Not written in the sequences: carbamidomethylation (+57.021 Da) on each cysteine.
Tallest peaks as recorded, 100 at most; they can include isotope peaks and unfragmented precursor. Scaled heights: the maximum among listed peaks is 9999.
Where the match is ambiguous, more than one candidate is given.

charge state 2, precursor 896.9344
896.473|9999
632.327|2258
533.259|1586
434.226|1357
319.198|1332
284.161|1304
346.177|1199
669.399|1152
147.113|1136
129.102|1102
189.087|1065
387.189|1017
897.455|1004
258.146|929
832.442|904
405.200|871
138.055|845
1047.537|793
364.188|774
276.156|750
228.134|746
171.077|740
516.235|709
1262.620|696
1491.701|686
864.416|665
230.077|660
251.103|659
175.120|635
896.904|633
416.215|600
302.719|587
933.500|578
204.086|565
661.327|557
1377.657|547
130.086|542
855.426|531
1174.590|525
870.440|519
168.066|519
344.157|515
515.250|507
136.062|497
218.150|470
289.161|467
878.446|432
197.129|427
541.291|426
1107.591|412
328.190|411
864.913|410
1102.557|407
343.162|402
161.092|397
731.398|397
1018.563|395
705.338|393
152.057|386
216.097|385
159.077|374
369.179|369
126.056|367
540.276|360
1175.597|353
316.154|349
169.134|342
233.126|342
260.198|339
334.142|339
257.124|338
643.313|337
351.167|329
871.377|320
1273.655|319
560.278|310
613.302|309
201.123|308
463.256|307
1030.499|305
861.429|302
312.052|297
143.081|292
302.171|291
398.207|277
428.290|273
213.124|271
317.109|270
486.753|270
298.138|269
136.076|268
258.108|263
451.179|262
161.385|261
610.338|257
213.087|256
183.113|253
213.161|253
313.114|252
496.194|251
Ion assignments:
mz,ion
129.102,y(1)-H2O
130.086,y(1)-NH3
147.113,y(1)
161.092,a(2)
171.077,b(2)-H2O
189.087,b(2)
258.146,y(2)-H2O
276.156,y(2)
284.161,b(3)-H2O
302.171,b(3)
317.109,int. NDS
343.162,int. LND
344.157,int. QNT
387.189,y(3)-H2O
398.207,b(4)-H2O
405.200,y(3)
416.215,b(4)
515.250,y(4)-H2O
516.235,y(4)-NH3
533.259,y(4)
632.327,y(5)
731.398,y(6)
832.442,y(7)
933.500,y(8)
1030.499,y(9)-NH3
1047.537,y(9)
1262.620,y(11)
1377.657,y(12)
1491.701,y(13)
First choice: STLNDSQNTTVVQEEK
ID confidence: very high
Chemical formula: C72H121N21O32
Calculated mass: 1791.8487 Da
Precursor mass error: +3.1 ppm
Explained intensity: 34%
Cleavages seen: 13 of 15
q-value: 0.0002
Taxon: Caenorhabditis elegans

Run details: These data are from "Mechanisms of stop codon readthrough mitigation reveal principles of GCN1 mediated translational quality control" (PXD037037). The study covers Caenorhabditis elegans and Homo sapiens. Proteins were proteolysed with trypsin. How were the spectra acquired? On Q Exactive HF, using HCD.